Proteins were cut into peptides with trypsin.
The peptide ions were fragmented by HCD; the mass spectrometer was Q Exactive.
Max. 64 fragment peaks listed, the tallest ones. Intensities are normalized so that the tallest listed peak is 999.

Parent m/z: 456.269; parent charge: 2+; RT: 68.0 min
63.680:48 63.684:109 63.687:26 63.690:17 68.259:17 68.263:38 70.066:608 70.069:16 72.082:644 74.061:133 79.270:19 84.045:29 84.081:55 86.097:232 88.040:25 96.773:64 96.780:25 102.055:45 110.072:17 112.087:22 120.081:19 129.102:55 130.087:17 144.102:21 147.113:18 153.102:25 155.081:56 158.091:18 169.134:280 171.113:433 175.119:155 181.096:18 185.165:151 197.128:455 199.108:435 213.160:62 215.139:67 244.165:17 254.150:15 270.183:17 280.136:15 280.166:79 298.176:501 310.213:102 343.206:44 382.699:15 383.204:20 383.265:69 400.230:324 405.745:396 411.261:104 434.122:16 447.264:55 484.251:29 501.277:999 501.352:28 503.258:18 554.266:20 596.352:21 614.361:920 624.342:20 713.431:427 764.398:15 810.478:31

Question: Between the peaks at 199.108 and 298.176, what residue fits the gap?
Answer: With a residue mass of 99.068, valine (V) matches the gap of 99.068.

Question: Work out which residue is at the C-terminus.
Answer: R, arginine.

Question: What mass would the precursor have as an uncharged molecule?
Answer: Evaluating 2 × (m/z − 1.00728) gives 910.523 Da.

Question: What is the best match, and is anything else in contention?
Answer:
* TPVLTGPAR	99%

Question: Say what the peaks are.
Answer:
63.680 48 unknown
63.684 109 unknown
63.687 26 unknown
63.690 17 unknown
68.259 17 unknown
68.263 38 unknown
70.066 608 imm(P)
70.069 16 unknown
72.082 644 imm(V)
74.061 133 a1
79.270 19 unknown
84.045 29 unknown
84.081 55 unknown
86.097 232 imm(L/I)
88.040 25 unknown
96.773 64 unknown
96.780 25 unknown
102.055 45 unknown
110.072 17 unknown
112.087 22 imm(R-NH3)
120.081 19 unknown
129.102 55 unknown
130.087 17 unknown
144.102 21 unknown
147.113 18 unknown
153.102 25 unknown
155.081 56 GP internal
158.091 18 y1-NH3
169.134 280 PV-CO internal
171.113 433 a2
175.119 155 y1
181.096 18 b2-H2O
185.165 151 VL-CO internal
197.128 455 PV internal
199.108 435 b2
213.160 62 VL internal
215.139 67 LT internal
244.165 17 unknown
254.150 15 unknown
270.183 17 a3
280.136 15 unknown
280.166 79 b3-H2O
298.176 501 b3
310.213 102 PVL internal
343.206 44 y3
382.699 15 unknown
383.204 20 y4-NH3
383.265 69 a4
400.230 324 y4
405.745 396 y8^2
411.261 104 b4
434.122 16 unknown
447.264 55 p-H2O^2
484.251 29 y5-NH3
501.277 999 y5
501.352 28 unknown
503.258 18 unknown
554.266 20 unknown
596.352 21 y6-H2O
614.361 920 y6
624.342 20 unknown
713.431 427 y7
764.398 15 unknown
810.478 31 y8

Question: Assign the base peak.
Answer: The ion y5 accounts for m/z 501.277: the last 5 residues (TGPAR), charge 1+.

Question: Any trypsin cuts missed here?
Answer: No missed sites.

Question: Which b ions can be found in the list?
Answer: b2, b3 and b4.